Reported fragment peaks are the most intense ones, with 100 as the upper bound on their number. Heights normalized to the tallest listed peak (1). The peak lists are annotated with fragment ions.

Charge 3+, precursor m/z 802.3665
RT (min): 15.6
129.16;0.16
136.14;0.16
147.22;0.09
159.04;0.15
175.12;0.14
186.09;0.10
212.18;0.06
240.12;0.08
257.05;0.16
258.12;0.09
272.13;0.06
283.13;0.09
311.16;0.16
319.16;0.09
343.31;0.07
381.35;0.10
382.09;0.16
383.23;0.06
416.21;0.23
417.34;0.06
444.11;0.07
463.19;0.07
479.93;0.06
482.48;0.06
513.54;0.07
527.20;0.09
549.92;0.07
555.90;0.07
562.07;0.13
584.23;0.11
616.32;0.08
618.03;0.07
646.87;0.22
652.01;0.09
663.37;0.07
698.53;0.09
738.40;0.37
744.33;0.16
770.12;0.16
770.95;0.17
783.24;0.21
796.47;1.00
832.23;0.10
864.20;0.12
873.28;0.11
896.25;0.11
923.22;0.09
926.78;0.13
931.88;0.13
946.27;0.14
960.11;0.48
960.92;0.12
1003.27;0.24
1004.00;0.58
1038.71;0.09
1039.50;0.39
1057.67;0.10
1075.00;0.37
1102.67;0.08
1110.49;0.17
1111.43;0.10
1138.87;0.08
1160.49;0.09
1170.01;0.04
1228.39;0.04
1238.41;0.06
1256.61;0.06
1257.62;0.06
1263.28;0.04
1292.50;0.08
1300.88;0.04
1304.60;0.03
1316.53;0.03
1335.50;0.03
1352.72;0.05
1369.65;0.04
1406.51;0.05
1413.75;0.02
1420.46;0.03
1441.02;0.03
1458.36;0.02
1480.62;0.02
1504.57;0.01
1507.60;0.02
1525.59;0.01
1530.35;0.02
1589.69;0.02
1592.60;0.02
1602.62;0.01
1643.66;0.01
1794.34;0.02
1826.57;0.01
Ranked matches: unassigned
Measured neutral mass: 2404.078 Da

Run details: The enzyme used for digestion was trypsin. MS/MS on Orbitrap Fusion, fragmentation by HCD. Low-resolution MS/MS; allow 0.5 m/z on fragment masses.